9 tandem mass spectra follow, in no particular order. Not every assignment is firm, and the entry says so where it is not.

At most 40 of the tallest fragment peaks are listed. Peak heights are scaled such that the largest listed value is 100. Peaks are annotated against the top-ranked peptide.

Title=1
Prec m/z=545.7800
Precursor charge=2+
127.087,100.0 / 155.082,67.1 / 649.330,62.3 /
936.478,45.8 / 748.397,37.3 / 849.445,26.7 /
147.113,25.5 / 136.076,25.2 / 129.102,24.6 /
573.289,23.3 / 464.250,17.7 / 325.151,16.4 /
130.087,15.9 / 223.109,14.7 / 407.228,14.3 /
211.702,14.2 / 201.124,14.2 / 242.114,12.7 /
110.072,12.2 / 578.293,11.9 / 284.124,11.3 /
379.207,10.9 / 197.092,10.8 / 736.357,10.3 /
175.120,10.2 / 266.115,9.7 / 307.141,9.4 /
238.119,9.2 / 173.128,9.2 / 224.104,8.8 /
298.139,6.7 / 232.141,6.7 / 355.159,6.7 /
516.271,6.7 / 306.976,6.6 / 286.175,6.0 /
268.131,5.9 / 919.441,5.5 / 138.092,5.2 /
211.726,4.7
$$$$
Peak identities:
127.087,a2
129.102,y1-18
130.087,y1-17
136.076,imm. Y
147.113,y1
155.082,b2
173.128,internal TV-28
201.124,internal TV
224.104,b3-18
242.114,b3
325.151,b4-18
407.228,y3
464.250,y4
578.293,y5
649.330,y6
748.397,y7
849.445,y8
936.478,y9
Interpretation: GPSTVANGPYK
Confidence: confident, 99%
Other possibilities: -

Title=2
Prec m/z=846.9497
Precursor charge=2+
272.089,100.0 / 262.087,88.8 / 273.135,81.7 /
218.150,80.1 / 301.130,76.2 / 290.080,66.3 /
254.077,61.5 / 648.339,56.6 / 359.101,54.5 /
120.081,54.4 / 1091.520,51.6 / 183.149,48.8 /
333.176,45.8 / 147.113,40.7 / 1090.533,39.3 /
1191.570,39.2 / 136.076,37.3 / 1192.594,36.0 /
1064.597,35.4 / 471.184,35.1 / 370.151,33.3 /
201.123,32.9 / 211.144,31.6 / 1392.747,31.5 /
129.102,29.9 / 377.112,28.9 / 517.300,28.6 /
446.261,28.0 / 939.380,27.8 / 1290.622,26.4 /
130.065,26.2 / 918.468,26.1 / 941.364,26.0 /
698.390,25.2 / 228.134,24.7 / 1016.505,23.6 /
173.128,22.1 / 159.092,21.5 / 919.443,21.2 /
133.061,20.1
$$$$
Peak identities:
129.102,y1-18
136.076,imm. Y
147.113,y1
159.092,imm. W
201.123,y2-17
218.150,y2
273.135,a2
301.130,b2
370.151,b3-18
1064.597,y10
Interpretation: NWSLQYTADLLGIAK
Confidence: probable, 90%
Other possibilities: -

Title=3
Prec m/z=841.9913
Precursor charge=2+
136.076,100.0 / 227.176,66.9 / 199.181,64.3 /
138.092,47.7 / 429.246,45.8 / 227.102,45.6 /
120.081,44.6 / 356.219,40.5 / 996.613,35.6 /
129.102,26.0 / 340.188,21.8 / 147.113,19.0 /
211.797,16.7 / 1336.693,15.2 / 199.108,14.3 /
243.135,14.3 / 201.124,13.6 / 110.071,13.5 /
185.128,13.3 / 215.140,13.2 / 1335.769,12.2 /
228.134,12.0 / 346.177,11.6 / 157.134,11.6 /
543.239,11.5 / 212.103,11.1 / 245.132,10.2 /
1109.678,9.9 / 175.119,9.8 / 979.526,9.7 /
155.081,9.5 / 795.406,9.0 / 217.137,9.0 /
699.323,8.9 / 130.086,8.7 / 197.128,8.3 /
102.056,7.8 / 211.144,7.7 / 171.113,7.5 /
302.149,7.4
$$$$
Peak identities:
102.056,imm. E
129.102,y1-18
130.086,y1-17
136.076,imm. Y
147.113,y1
157.134,a2
185.128,b2
340.188,internal PEL
996.613,y9
1109.678,y10
1335.769,y12
Interpretation: ALYPELPIAVINLEK
Confidence: probable, 90%
Other possibilities: -

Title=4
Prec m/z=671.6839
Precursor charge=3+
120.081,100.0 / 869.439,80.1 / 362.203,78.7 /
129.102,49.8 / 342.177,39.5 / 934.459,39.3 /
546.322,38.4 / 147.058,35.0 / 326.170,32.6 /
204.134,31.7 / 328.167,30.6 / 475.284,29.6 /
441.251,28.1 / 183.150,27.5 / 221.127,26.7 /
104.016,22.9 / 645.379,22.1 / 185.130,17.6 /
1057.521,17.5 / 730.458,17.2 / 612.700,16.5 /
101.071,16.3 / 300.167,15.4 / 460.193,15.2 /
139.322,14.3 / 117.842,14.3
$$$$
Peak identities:
129.102,y1-18
204.134,y2
326.170,internal DPL
328.167,b3
362.203,y4
441.251,b4
475.284,y5
546.322,y6
869.439,b8
934.459,y9
Interpretation: MPVLIAEDPLDC[+71.0371]VAIGTGK
Confidence: probable, 90%
Other possibilities: -

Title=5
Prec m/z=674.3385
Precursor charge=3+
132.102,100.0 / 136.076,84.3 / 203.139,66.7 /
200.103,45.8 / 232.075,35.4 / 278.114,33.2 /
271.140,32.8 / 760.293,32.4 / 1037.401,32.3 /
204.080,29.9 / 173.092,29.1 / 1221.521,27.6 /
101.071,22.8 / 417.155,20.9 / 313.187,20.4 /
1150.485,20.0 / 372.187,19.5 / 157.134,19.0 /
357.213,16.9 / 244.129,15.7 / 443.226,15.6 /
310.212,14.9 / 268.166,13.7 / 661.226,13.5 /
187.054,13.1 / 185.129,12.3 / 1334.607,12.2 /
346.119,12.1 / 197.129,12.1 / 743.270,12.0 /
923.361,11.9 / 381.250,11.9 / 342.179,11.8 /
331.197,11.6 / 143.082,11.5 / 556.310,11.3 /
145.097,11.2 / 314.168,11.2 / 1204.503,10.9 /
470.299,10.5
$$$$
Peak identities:
101.071,imm. Q
132.102,y1
136.076,imm. Y
143.082,internal AA
145.097,internal TA-28
173.092,internal TA
185.129,y2-18
200.103,internal AQ
203.139,y2
204.080,a2
232.075,b2
244.129,internal TAA
271.140,internal AAQ
278.114,internal YN
313.187,y3-18
314.168,y3-17
331.197,y3
342.179,internal AAQA
346.119,b3
357.213,internal ITAA
372.187,internal TAAQ
417.155,b4
556.310,y6-18
661.226,b6
743.270,b7-17
760.293,b7
923.361,b8
1037.401,b9
1150.485,b10
1204.503,b11-17
1221.521,b11
1334.607,b12
Interpretation: GC[+71.0371]NAEDVYNLALITAAQAL
Confidence: probable, 90%
Other possibilities: -

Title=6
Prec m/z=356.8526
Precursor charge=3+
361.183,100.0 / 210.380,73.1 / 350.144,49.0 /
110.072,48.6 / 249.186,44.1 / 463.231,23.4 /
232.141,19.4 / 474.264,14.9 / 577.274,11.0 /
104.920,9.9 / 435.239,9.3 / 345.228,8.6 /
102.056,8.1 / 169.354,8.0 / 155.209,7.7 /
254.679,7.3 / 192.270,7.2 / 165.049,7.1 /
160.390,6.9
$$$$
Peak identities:
102.056,a1
110.072,imm. H
350.144,b3-18
361.183,y3
463.231,b4-18
474.264,y4
577.274,b5-18
Interpretation: ETHINLGRE
Confidence: probable, 90%
Other possibilities: -

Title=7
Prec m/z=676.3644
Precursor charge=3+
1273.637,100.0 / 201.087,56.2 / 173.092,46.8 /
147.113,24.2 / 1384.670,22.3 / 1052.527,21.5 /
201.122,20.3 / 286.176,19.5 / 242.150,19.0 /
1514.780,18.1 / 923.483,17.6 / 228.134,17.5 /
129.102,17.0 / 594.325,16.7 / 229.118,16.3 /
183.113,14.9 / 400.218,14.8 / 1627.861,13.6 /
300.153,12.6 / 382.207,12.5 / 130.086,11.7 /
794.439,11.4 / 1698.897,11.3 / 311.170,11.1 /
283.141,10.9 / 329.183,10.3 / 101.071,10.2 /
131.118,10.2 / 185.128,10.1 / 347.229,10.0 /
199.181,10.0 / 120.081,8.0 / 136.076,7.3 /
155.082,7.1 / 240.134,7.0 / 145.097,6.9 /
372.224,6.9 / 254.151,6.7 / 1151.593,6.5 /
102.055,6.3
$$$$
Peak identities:
101.071,a2
102.055,imm. E
129.102,y1-18
130.086,y1-17
145.097,internal TA-28
147.113,y1
155.082,internal PG
173.092,internal TA
183.113,internal VT-18
185.128,internal AI
201.122,internal VT
228.134,b3
242.150,internal IQ
283.141,internal QPG
286.176,internal TAI
311.170,b4-18
329.183,b4
347.229,y3
372.224,a5
382.207,b5-18
400.218,b5
1273.637,y12
1384.670,y13-17
1514.780,y14
1627.861,y15
1698.897,y16
Interpretation: AGVTAIIQPGGSIRDEDSIK
Confidence: probable, 90%
Other possibilities: -

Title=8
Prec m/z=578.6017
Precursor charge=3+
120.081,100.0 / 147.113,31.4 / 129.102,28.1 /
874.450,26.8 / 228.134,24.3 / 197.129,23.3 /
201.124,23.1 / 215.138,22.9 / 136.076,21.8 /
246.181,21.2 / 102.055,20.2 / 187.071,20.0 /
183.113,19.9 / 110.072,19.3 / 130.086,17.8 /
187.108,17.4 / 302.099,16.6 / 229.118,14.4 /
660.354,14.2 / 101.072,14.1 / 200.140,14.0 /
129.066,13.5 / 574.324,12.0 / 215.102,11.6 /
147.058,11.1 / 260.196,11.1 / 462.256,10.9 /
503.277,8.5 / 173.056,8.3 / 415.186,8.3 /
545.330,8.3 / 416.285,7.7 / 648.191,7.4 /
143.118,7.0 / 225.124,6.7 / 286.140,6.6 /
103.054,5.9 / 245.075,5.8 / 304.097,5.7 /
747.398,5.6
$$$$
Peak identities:
102.055,imm. E
129.102,y1-18
130.086,y1-17
147.113,y1
173.056,b2
246.181,y2
302.099,internal DEG
416.285,y4
545.330,y5
648.191,b6
660.354,y6
874.450,y8
Interpretation: DGGDC[+71.0371]ELVDVDEGIVK
Confidence: probable, 90%
Other possibilities: -

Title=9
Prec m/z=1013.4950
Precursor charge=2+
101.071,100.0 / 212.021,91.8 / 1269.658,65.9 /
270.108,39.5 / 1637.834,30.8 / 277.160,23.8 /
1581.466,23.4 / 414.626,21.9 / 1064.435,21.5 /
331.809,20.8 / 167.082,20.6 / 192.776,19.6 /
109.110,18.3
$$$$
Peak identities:
101.071,imm. Q
1269.658,y11
1637.834,y15
Interpretation: EMQPDGVGALYLAYEELK
Confidence: possible, 60%
Other possibilities: -

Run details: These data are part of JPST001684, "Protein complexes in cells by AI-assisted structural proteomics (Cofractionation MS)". The origin of the sample is Bacillus subtilis subsp. subtilis str. 168. The proteins had been digested by trypsin. The instrument in this experiment was Q Exactive.